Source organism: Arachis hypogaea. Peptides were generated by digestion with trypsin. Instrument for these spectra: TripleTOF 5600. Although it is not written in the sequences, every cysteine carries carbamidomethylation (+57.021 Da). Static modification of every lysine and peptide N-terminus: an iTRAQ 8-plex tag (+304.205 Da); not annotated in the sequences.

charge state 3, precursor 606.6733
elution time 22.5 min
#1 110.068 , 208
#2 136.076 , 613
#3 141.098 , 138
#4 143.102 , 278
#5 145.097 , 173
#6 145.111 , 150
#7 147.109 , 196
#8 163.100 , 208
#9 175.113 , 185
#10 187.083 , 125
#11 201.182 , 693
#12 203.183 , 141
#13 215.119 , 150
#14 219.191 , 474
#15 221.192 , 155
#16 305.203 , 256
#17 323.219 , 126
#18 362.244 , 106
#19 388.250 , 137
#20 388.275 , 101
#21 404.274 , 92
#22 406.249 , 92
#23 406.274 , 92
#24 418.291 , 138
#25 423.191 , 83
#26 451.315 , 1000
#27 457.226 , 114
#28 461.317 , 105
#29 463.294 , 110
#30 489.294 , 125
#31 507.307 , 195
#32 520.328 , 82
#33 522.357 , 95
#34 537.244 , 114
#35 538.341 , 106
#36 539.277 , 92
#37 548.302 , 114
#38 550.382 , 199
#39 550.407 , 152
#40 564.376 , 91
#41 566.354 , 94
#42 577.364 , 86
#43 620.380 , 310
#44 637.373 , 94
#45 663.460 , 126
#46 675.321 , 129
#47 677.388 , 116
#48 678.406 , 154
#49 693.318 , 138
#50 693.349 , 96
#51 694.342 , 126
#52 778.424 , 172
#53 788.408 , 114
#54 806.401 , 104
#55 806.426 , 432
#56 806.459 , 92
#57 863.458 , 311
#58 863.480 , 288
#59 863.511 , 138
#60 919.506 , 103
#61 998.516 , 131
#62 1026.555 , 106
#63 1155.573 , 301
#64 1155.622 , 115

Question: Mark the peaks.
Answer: 451.32 (y1 +K); 550.38 (y2 +V); 663.46 (y3 +L); 406.25 (b1 +T); 507.31 (b2 +T); 620.38 (b3 +L); 677.39 (b4 +G); 806.46 (b5 +E); 863.48 (b6 +G); 1026.56 (b7 +Y); 1155.57 (b8 +E); 388.25 (y4-NH3^2); 489.29 (b2-H2O); 136.08 (Y immonium)

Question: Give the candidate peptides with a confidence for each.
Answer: TTLGEGYELVK - very strong, 99%

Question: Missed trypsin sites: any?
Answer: Count: 0.

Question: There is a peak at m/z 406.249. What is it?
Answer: m/z 406.249 = b1; the first residue (T), charge 1+.

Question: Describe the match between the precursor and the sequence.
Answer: The error is -22.8 ppm, given a calculated m/z of 606.6871.